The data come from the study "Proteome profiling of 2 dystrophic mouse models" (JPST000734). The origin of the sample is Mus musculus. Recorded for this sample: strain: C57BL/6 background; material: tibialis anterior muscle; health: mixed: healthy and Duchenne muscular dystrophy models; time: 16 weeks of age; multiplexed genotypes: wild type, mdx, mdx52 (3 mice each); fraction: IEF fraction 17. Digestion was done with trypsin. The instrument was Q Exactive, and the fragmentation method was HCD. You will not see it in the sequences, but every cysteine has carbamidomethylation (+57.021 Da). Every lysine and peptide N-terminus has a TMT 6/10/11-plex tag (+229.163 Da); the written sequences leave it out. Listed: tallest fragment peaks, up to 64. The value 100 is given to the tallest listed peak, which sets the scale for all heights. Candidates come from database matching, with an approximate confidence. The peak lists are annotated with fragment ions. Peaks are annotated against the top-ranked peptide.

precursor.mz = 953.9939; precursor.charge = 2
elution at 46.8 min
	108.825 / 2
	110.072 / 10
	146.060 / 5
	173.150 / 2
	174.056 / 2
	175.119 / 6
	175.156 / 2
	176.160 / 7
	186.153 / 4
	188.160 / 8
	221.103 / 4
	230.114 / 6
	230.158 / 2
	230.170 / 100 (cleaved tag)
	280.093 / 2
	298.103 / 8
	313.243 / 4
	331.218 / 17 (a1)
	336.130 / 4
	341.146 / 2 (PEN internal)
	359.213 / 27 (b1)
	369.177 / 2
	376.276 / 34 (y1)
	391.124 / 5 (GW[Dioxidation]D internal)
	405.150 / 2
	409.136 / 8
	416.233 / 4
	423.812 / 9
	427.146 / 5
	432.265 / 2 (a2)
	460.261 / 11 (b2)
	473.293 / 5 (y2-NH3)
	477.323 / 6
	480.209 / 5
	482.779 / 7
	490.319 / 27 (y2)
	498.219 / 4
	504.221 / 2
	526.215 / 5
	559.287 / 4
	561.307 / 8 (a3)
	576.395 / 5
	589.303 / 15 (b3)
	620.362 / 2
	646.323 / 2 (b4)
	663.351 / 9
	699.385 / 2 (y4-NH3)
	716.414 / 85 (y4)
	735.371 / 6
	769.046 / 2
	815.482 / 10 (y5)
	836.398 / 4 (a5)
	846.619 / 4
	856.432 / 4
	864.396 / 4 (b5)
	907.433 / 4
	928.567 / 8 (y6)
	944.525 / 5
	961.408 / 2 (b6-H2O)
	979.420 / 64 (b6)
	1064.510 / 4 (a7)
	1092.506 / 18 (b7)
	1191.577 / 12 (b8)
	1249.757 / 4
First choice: ETEGW[Dioxidation]DIVPENK [probable, 90%]
PTMs: dioxidation on W5
Molecular formula: C78[13C]8H133N17[15N]2O29
Monoisotopic mass: 1905.9726 Da
Intensity explained: 71%
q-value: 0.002
Precursor neutral mass: 1905.973 Da
Residues the ladder does not order: P9-E10